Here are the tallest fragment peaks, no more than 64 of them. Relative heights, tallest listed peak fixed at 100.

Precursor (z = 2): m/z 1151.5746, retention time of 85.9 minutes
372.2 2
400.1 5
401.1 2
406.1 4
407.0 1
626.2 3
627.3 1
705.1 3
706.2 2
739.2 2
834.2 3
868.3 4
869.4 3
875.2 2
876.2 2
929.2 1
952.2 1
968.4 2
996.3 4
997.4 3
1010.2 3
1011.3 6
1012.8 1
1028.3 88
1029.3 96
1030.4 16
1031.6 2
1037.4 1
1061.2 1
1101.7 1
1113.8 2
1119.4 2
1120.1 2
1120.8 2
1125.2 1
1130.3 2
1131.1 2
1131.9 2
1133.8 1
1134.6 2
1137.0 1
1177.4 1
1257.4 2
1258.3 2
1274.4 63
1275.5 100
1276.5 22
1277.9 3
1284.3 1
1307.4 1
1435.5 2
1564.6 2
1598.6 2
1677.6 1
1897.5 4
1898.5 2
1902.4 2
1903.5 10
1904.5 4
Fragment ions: 406.1 y(4), 705.1 y(7), 834.2 y(8), 1028.3 y(10), 400.1 b(2), 626.2 b(4), 739.2 b(5), 868.3 b(6), 996.3 b(7), 1274.4 b(9), 1010.2 y(10)-H2O, 1011.3 y(10)-NH3, 372.2 a(2), 968.4 a(7), 401.1 b(2) isotope, 407.0 y(4) isotope, 627.3 b(4) isotope, 706.2 y(7) isotope, 869.4 b(6) isotope, 997.4 b(7) isotope
First choice: (tmt)-GIPELEQYDPPELADSSGR
Posterior probability: 99%
Calculated mass: 2301.1328 Da
Precursor error: +0.8 ppm
Share of listed intensity explained: 40%
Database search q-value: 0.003
Protein: N-terminal kinase-like protein (SCYL1, Q96KG9)
Position in protein: 177-195
Protein's organism: Homo sapiens
Order not shown by the fragments: G1-I2, P3-E4, Y8-D9, L13-D15, S16-R19

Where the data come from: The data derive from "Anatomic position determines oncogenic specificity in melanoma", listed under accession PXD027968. Sample: Homo sapiens. Experimental condition: strain: WM3918; material: melanoma cells; genotype: CRKL overexpression; extract: anti-V5 immunoprecipitation; multiplexed groups: V5-tagged CRKL bait (6 replicates) and untagged CRKL control (5 replicates). Cleaved with trypsin. Fragment spectra were generated by CID and measured on Orbitrap Fusion Lumos. Fragment m/z values are accurate only to about 0.5.